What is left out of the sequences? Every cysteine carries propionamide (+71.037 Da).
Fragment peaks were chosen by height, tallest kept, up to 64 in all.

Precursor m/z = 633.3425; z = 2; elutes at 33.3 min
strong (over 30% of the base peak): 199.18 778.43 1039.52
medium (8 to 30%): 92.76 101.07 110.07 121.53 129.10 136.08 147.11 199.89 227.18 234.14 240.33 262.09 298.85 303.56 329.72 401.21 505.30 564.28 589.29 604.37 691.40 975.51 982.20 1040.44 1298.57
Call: IINM(ox)SSVASSIK (confidence 99%)
Modifications: oxidation on M4
Chemical formula: C53H96N14O19S
Calculated monoisotopic mass: 1264.6697 Da
Intensity explained: 58%
Cleavages seen: 6 of 11
From protein: Dehydrogenase/reductase SDR family member 6 (BDH2, Q3T046)
Precursor neutral mass: 1264.670 Da
Cleavage: one end was not made by the enzyme
Order not shown by the fragments: N3-M4, A8-I11
Annotation: 129.10 [y1-H2O]; 147.11 [y1]; 199.18 [a2]; 227.18 [b2]; 262.09 [int NM(ox)]; 505.30 [y5]; 604.37 [y6]; 691.40 [y7]; 778.43 [y8]; 975.51 [y10-CH4SO]; 1039.52 [y10]

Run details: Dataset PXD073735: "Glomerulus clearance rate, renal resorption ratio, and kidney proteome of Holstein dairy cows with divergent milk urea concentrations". The analysed material came from Bos taurus. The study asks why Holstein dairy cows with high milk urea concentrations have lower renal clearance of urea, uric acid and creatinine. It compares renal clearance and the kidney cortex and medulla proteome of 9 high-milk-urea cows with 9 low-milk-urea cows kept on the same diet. Sample details: strain: German Holstein; material: kidney cortex and medulla; medium: total mixed ration, 15% crude protein. The digesting enzyme was trypsin. Measurements were performed with Q Exactive HF as the instrument.